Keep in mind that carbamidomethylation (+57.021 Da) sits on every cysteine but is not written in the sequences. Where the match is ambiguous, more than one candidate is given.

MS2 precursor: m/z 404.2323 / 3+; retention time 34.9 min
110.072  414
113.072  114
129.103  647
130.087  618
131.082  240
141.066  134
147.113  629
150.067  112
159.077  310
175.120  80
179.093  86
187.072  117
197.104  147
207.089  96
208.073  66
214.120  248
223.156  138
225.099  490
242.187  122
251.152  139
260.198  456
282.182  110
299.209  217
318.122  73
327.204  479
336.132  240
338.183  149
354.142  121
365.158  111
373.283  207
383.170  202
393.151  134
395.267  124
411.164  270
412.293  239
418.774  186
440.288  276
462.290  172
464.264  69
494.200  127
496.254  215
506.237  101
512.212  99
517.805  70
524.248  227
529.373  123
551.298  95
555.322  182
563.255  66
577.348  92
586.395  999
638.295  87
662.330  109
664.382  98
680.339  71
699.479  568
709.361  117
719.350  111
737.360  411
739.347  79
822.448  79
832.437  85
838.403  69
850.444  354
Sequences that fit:
#1 TGESHIGGVLLK: confident, 99%
Modified residues: none
Elemental formula: C53H91N15O17
Precursor mass error: +2.7 ppm
Matched intensity: 68%
Bonds covered: 11 of 11
Organism: Homo sapiens
Precursor neutral mass: 1209.675 Da
Residues whose order the peaks leave open: none
Fragment assignments:
586.40	y6
129.10	y1-H2O
147.11	y1
130.09	y1-NH3
699.48	y7
225.10	int(SH)
327.20	int(IGGV)
260.20	y2
110.07	imm H
159.08	b2
411.16	int(GESH)
214.12	int(GGV)
131.08	a2
336.13	int(ESH-H2O)
373.28	y3
418.77	y8²⁺
555.32	y11²⁺
462.29	y9²⁺
338.18	int(SHI)
197.10	int(SH-CO)
251.15	int(HI)
223.16	int(HI-CO)
141.07	b2-H2O
494.20	b5-H2O
529.37	y5
242.19	y2-H2O
354.14	int(ESH)
187.07	int(GE)
512.21	b5
207.09	int(SH-H2O)
739.35	b8
517.81	y10-H2O²⁺
838.40	b9

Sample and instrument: Species of origin: Homo sapiens. MS/MS fragmentation: HCD.